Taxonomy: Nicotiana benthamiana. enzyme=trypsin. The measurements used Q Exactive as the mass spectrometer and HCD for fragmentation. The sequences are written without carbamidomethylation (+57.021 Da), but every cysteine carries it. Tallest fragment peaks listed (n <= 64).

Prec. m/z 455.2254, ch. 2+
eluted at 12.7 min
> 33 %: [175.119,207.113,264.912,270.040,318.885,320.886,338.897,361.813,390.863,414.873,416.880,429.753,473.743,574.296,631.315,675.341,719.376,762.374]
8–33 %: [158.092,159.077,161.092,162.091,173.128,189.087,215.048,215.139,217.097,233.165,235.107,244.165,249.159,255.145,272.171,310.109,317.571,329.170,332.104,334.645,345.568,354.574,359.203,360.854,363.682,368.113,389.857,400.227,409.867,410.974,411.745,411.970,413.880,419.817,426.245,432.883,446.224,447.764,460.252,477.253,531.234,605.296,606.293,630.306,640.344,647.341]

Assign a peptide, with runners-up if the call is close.
FSTNTSPR
Certainty: secure

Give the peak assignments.
m/z 158.09: y_1-NH3
m/z 175.12: y_1
m/z 207.11: a_2
m/z 217.10: b_2-H2O
m/z 235.11: b_2
m/z 255.15: y_2-NH3
m/z 272.17: y_2
m/z 329.17: y_6-H2O²⁺
m/z 359.20: y_3
m/z 460.25: y_4
m/z 574.30: y_5
m/z 675.34: y_6
m/z 762.37: y_7